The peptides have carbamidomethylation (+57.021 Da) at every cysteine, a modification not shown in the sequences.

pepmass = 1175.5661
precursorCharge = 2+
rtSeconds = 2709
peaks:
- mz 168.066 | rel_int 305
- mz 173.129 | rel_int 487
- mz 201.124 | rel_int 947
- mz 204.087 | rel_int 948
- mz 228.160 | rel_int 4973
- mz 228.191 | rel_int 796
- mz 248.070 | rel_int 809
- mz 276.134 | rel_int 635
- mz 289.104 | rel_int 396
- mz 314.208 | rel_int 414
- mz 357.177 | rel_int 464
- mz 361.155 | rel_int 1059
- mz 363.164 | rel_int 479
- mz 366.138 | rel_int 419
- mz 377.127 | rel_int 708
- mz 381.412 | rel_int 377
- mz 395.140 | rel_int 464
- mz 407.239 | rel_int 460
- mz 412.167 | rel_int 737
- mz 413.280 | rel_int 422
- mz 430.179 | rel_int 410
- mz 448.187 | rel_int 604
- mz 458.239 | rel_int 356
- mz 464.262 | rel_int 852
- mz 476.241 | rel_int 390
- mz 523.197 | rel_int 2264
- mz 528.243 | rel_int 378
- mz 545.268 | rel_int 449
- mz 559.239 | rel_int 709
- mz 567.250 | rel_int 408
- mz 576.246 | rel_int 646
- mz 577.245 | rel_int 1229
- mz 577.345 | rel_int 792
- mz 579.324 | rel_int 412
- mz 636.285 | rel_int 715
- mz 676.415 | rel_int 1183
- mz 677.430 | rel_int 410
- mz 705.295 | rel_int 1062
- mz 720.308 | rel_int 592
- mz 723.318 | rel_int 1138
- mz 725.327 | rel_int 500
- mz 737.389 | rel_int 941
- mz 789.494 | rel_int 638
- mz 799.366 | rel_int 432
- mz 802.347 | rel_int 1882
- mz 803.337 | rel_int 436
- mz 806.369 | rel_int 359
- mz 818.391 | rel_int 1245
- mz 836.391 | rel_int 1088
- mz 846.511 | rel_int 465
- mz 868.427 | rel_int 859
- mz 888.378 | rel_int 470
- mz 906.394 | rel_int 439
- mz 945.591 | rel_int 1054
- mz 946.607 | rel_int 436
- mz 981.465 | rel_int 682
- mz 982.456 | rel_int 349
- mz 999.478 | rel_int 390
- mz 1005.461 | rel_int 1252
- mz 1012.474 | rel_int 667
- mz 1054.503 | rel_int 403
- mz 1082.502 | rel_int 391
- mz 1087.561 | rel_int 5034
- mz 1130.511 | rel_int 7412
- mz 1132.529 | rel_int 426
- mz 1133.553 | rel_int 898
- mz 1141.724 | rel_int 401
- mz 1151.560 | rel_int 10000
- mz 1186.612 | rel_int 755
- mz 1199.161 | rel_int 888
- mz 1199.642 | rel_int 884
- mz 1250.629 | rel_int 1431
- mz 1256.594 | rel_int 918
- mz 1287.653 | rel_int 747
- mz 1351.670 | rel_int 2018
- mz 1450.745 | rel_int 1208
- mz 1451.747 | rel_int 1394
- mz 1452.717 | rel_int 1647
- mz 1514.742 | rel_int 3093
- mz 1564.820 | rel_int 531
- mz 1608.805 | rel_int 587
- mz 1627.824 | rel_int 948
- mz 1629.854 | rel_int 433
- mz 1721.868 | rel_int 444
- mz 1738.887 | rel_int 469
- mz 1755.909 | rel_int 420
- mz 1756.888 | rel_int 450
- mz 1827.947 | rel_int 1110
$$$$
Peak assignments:
y5: 579.324
y7 +GT: 737.389
y8 +M: 868.427
y9 +W: 1054.503
y10 +P: 1151.560
y11 +V: 1250.629
y12 +T: 1351.670
y13 +Y: 1514.742
y14 +I: 1627.824
b2 +TV: 201.124
b3 +C: 361.155
b4 +S: 448.187
b6 +FQ: 723.318
b7 +I: 836.391
y10-CH4SO: 1087.561
y10-H2O: 1133.553
y13-CH4SO: 1450.745
b4-H2O: 430.179
b5-H2O: 577.245
b6-H2O: 705.295
b7-H2O: 818.391
b9-H2O: 1082.502
a2: 173.129
int SFQ: 363.164
int CSF-H2O: 377.127
int CSF: 395.140
int CSFQ: 523.197
y13-CH4SO M+1: 1451.747
Candidate: TVCSFQIYTVPWMGTM[Oxidation]SVVK
How sure: confident, 99%
Precursor error: -1.3 ppm | Intensity explained: 46% | Backbone bonds with an ion: 12 of 19 | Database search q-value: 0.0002 | Stretches of unproven order: T1-V2, F5-Q6, G14-T15, M16-K20

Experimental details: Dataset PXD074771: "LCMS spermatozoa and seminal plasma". Source species: Equus caballus. Recorded for this sample: material: spermatozoa (semen pellet). Proteins were cut into peptides with trypsin. The spectra come from Q Exactive HF, and fragmentation was by HCD.